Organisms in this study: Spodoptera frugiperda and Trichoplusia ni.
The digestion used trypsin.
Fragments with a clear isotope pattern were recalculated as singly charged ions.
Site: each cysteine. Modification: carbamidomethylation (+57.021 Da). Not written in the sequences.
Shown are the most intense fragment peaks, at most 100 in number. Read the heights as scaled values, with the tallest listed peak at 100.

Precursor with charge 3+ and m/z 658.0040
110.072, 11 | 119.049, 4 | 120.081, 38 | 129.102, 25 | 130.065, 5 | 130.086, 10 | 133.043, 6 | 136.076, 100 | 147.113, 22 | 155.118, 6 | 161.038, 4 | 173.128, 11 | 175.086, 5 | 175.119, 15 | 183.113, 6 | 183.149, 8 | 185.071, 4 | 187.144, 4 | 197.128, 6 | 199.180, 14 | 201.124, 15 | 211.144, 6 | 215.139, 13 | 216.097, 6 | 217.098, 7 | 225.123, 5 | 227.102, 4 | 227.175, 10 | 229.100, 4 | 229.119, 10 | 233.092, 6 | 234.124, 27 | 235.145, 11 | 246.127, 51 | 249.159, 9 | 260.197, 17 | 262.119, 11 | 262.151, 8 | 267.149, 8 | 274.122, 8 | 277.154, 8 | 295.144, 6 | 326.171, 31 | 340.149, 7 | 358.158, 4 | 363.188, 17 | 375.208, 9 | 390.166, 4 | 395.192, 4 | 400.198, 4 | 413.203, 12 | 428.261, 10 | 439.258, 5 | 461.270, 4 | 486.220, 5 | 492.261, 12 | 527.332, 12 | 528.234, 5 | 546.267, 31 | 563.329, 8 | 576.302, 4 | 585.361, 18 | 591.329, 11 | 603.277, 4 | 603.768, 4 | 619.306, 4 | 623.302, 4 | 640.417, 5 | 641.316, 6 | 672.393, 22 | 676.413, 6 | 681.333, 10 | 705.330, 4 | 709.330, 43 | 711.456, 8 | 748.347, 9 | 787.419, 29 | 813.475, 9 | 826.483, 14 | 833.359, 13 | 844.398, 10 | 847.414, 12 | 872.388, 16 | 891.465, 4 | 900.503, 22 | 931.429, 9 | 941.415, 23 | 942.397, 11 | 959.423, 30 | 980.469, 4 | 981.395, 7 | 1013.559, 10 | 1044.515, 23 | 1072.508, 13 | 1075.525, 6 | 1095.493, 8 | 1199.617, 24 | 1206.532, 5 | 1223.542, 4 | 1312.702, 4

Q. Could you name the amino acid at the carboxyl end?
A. Lysine, symbol K.

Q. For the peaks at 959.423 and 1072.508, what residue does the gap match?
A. Observed 113.085, residue mass 113.084, matched to leucine or isoleucine (L/I).

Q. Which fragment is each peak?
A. y1-H2O at 129.10; y1-NH3 at 130.09; imm. Y at 136.08; y1 at 147.11; y2 at 260.20; internal PID at 326.17; internal YPE at 390.17; b3-NH3 at 400.20; internal IDSP at 413.20; internal PIDL at 439.26; b4 at 546.27; y5 at 585.36; y6 at 672.39; a5 at 681.33; b5 at 709.33; y7 at 787.42; a6 at 844.40; b6 at 872.39; y8 at 900.50; a7 at 931.43; b7-H2O at 941.42; b7-NH3 at 942.40; b7 at 959.42; a8 at 1044.52; b8 at 1072.51

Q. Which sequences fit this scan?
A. RYPEYYSIIDSPIDLK - almost certain

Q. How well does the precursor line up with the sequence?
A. Calc. m/z 658.0069, error -4.4 ppm.

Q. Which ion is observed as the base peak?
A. The identity of the m/z 136.076 peak is imm. Y: the immonium ion of tyrosine.

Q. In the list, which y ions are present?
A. y1, y2, y5, y6, y7 and y8.

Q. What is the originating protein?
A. Protein polybromo-1 isoform X1 (LOC118270246, A0A9R0DVM1, Spodoptera frugiperda), residues 217 to 232; number of other genes with the same peptide: 1.